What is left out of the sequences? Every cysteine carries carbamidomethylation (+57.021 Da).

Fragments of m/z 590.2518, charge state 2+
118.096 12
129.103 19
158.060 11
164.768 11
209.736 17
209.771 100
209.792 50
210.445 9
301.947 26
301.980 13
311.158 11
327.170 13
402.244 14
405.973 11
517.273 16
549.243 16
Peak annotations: 402.24: y3; 517.27: y4
Leading candidate: EEEM(+15.99)QDLNR
Assignment confidence: highly likely
Modified residues: oxidation on M4; Chemical formula: C45H74N14O21S; Theoretical neutral mass: 1178.4874 Da; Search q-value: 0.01; Observed mass: 1178.489 Da; Residues the ladder does not order: E1-Q5, L7-R9

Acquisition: Sample organism: Arabidopsis thaliana. The sample: strain: Columbia-0; genotype: wild type. Protein cleavage by trypsin. For these measurements the instrument was Q Exactive HF and fragmentation was done by HCD.